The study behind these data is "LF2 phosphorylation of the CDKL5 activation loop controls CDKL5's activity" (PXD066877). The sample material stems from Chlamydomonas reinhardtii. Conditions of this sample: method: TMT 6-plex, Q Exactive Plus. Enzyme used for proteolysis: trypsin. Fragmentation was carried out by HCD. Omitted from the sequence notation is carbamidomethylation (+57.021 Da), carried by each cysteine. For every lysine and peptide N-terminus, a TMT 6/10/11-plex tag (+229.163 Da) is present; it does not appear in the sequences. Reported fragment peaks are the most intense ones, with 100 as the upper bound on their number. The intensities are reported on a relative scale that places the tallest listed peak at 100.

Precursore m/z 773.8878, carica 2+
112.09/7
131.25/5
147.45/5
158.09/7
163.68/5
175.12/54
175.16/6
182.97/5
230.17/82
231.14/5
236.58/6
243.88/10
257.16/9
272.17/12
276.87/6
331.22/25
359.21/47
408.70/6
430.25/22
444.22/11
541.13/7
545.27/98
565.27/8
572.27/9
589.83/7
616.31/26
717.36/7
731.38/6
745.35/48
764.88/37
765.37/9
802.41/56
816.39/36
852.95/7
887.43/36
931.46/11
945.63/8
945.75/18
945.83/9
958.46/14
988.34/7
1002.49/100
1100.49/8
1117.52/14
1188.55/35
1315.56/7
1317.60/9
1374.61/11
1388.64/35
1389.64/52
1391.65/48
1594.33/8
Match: EADAEAAANGGSVR (confident)
PTMs: only the fixed ones | Molecular formula: C59[13C]4H104N19[15N]O25 | Calculated mass: 1545.7586 Da | Precursor mass error: +1.6 ppm | Cleavages seen: 9 of 13 | Source protein: Uncharacterized protein (CHLRE_09g392282v5, A0A2K3DE97) | Position in protein: 316-329 | Protein's organism: Chlamydomonas reinhardtii | Order not fixed by the main ion series: N9-V13
Marked peaks: 1002.49 y11, 545.27 b3, 230.17 tag ion, 802.41 y9, 175.12 y1, 745.35 b5, 359.21 b1, 764.88 precursor-H2O(2+), 816.39 b6, 887.43 b7, 1188.55 y13, 616.31 b4, 331.22 a1, 430.25 b2, 958.46 b8, 1117.52 y12, 931.46 y10, 257.16 y2-NH3, 765.37 precursor-NH3(2+), 572.27 y6-NH3, 1100.49 y12-NH3, 158.09 y1-NH3, 717.36 a5, 112.09 R-NH3 immonium, 731.38 y8